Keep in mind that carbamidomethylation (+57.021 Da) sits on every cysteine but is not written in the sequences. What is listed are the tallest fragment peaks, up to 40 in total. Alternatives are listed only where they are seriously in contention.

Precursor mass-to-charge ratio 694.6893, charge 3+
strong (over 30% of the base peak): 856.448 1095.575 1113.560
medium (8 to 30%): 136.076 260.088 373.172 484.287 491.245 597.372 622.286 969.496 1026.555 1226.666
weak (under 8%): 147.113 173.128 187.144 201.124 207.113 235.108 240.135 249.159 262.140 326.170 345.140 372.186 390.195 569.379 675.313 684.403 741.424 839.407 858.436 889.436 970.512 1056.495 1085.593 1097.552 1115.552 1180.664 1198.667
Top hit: RDLVLSGDLGSLYAMTQDK (prob. 99%)
Mods: none
Calculated monoisotopic mass: 2081.0463 Da
Error: -0.1 ppm
Bond coverage: 12 of 18
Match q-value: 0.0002
Precursor neutral mass: 2081.046 Da
Residues whose order the peaks leave open: R1-V4, L9-G10, S11-L12, Y13-A14
Peak assignments:
- y1, 147.113
- y2, 262.140
- y3, 390.195
- y4, 491.245
- y5, 622.286
- y9, 1056.495
- b4, 484.287
- b5, 597.372
- b6, 684.403
- b7, 741.424
- b8, 856.448
- b10, 1026.555
- b12, 1226.666
- y3-H2O, 372.186
- y3-NH3, 373.172
- y6-H2O, 675.313
- b11-H2O, 1095.575
- a5, 569.379
- int(LS-CO), 173.128
- int(LS), 201.124
- int(YA-CO), 207.113
- int(YA), 235.108
- int(SGD), 260.088
- int(TQD), 345.140
- imm. Y, 136.076

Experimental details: Sample conditions: material: cells. The proteins underwent trypsin digestion. MS/MS acquired on Orbitrap Fusion Lumos.